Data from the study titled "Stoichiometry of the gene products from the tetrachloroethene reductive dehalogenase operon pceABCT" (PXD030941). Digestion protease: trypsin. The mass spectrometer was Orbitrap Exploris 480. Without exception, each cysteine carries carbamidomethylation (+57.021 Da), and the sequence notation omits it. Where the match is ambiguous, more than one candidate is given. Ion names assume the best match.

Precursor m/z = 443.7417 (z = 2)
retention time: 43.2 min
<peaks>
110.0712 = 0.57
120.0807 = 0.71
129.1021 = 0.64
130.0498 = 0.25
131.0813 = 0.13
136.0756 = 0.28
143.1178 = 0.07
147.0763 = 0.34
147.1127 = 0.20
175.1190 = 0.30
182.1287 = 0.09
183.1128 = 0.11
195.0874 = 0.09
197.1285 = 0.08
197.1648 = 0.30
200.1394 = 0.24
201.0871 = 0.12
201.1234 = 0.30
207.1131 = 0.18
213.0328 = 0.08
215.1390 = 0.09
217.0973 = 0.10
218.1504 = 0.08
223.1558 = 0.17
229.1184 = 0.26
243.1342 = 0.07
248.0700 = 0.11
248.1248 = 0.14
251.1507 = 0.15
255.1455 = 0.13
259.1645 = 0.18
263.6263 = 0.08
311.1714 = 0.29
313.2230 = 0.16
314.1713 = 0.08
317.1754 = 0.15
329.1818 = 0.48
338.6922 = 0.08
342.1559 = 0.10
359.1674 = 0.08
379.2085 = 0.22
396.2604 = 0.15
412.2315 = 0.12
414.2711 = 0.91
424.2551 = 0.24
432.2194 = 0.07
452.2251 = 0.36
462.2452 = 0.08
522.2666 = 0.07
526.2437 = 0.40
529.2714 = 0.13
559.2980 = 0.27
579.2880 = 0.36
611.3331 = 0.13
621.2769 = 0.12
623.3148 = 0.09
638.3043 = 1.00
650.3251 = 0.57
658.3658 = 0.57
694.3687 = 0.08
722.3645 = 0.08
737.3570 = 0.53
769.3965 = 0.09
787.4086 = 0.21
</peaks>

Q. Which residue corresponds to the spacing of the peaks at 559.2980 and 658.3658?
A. The interval measures 99.0678 and matches valine (V), residue mass 99.0684.

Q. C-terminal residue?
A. K = lysine.

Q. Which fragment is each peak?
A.
147.1127  y_1 +K
218.1504  y_2 +A
412.2315  y_4 +GH
559.2980  y_5 +F
658.3658  y_6 +V
787.4086  y_7 +E
229.1184  b_2 +VE
129.1021  y_1-H2O
200.1394  y_2-H2O
769.3965  y_7-H2O
722.3645  b_7-H2O
201.1234  a_2
342.1559  int. FGH
110.0712  imm. H
120.0807  imm. F

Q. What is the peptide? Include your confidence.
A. VEVFGHAK, probability 99%

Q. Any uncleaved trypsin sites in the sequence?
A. None present.

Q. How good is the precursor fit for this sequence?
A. Calculated m/z: 443.7427; error: -2.3 ppm.

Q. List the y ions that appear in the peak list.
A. y1, y2, y4, y5, y6 and y7.

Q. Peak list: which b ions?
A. b2.